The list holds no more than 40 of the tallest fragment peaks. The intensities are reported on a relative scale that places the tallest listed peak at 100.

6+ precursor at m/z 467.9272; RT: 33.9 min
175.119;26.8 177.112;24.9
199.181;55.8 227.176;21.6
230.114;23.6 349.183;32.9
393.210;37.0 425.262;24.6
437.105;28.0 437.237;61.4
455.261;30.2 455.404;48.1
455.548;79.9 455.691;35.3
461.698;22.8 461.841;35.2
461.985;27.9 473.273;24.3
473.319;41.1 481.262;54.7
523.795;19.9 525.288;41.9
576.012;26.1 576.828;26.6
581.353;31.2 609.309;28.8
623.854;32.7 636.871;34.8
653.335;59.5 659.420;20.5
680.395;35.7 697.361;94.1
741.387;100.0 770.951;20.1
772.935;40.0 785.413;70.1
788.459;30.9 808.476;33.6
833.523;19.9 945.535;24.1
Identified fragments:
175.119	y1
473.319	y4
659.420	y6
788.459	y7
576.828	y11++
770.951	y14++
Candidate peptides:
#1 SQQSAGKEYVAIFKLHGAVESVAKVR (60%)
Observed mass: 2801.520 Da

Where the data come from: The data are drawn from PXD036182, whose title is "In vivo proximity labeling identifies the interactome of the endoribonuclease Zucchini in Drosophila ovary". The sample material stems from Drosophila melanogaster. Sample details: material: ovary; genotype: transgenic Zucchini-TurboID; treatment: bait: Zucchini-TurboID; extract: streptavidin-enriched biotinylated peptides. The protein sample was treated with trypsin for digestion. The instrument was Orbitrap Eclipse, and the fragmentation method was HCD.